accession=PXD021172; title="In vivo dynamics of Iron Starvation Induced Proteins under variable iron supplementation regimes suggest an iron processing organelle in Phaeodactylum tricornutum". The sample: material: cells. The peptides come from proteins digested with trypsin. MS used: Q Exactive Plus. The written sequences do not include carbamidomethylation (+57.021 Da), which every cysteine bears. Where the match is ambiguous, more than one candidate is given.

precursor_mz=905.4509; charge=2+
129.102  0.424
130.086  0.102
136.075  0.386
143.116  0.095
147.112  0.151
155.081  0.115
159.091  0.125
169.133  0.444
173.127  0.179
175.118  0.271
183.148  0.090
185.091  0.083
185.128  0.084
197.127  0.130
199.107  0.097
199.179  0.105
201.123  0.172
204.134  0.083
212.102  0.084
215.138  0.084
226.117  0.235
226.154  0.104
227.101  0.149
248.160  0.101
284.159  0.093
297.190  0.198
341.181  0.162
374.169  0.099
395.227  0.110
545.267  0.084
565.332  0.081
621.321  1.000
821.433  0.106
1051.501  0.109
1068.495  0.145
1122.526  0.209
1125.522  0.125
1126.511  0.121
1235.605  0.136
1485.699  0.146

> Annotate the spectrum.
621.32  y5
169.13  internal-PV-CO
129.10  y1-H2O
136.08  imm. Y
226.12  b3
1122.53  y10
173.13  internal-SI-CO
201.12  internal-SI
341.18  internal-GPVS
147.11  y1
227.10  internal-PE
1485.70  y13
1235.61  y11
197.13  internal-PV
155.08  internal-GP
395.23  y3
821.43  y7
130.09  y1-NH3
248.16  y2
374.17  internal-PEF
199.11  internal-PE-CO
284.16  internal-PVS
185.13  internal-LA

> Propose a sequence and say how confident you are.
1. AGPVSYLADDSIPEFTK [0.99]

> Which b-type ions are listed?
b3.